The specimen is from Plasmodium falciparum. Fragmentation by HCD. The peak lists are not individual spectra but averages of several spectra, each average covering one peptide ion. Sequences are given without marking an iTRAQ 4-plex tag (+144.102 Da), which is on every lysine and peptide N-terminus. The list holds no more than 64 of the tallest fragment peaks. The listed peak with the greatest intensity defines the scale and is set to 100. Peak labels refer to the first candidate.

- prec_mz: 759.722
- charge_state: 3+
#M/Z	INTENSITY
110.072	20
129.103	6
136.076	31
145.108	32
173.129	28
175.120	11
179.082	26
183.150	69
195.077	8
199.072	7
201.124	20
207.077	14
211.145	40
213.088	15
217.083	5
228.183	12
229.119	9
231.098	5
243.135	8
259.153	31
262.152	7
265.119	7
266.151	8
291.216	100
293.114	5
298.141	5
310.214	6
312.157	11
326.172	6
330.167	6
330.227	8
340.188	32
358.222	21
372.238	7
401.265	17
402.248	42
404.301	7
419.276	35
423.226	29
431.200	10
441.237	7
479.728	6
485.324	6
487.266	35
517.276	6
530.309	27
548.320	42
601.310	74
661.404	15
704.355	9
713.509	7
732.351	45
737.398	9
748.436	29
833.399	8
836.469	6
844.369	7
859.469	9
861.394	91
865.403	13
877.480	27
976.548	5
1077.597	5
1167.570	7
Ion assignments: 291.216: y1, 419.276: y2, 548.320: y3, 661.404: y4, 748.436: y5, 877.480: y6, 976.548: y7, 1077.597: y8, 259.153: b1, 358.222: b2, 487.266: b3, 601.310: b4, 732.351: b5, 861.394: b6, 401.265: y2-H2O, 402.248: y2-NH3, 530.309: y3-H2O, 266.151: y3-NH3^2+, 859.469: y6-H2O, 844.369: b6-NH3, 330.227: a2, 704.355: a5, 833.399: a6, 173.129: internal TV-CO, 183.150: internal PI-CO, 199.072: internal ES-H2O, 201.124: internal TV, 211.145: internal PI, 213.088: internal ET-H2O, 217.083: internal ES, 229.119: internal VE, 231.098: internal ET, 243.135: internal IE, 312.157: internal ETV-H2O, 330.167: internal ETV, 340.188: internal EPI, 441.237: internal PIET, 145.108: whole tag
Proposed sequence: NVENMEPIETVESIEQK (confidence 99%)
Elemental formula: C91[13C]6H161N23[15N]2O35S
Backbone bonds with an ion: 14 of 16
Residues whose order the peaks leave open: P7-E9